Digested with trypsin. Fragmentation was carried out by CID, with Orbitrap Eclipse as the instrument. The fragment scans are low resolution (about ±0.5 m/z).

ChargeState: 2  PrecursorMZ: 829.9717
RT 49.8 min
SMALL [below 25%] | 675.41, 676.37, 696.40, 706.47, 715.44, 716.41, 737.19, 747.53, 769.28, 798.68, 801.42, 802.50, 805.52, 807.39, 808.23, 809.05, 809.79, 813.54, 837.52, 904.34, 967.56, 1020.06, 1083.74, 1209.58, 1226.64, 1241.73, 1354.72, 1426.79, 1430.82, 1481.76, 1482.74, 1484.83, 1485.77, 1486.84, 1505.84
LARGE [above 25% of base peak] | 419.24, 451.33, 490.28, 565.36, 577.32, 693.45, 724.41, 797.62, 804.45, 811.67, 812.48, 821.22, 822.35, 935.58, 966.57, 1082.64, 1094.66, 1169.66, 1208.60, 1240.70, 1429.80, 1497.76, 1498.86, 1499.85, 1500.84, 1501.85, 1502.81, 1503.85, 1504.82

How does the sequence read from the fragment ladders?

Neutral mass 1657.929 Da (precursor m/z 829.9717, 2+).

Take water plus a proton (19.018) as the start and read the y series from the C-terminus:
y1 451.33: +432.31 = K(+304.21)
y2 565.36: +114.03 = N
y3 693.45: +128.09 = Q
y5 935.58: +242.13 = maybe E + L/I, or N + Q; order not shown
y6 1082.64: +147.06 = F
y7 1169.66: +87.02 = S
y8 1240.70: +71.04 = A
Subtract the last y ion from the whole peptide (MH+): 418.24 = N with the terminal +304.21

Take a proton (1.007) as the start and read the b series from the N-terminus:
b1 419.24: +418.23 = N with the terminal +304.21
b2 490.28: +71.04 = A
b3 577.32: +87.04 = S
b4 724.41: +147.09 = F
b5 837.52: +113.11 = L/I
b6 966.57: +129.05 = E
b7 1094.66: +128.09 = Q
b8 1208.60: +113.94 = N
Last b ion to whole peptide (MH+, less water): 432.33 = K(+304.21)

It matches (+304.21)-NASFLEQNK(+304.21), which is 1657.928 Da by calculation. These steps cannot tell L from I.

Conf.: 99%
Interpreted peaks: 419.24: b1 | 451.33: y1 | 490.28: b2 | 565.36: y2 | 577.32: b3 | 675.41: y3-H2O | 676.37: y3-NH3 | 693.45: y3 | 696.40: a4 | 706.47: b4-H2O | 724.41: b4 | 821.22: p-H2O 2+ | 837.52: b5 | 935.58: y5 | 966.57: b6 | 967.56: b6 isotope | 1082.64: y6 | 1083.74: y6 isotope | 1094.66: b7 | 1169.66: y7 | 1208.60: b8 | 1209.58: b8 isotope | 1240.70: y8 | 1241.73: y8 isotope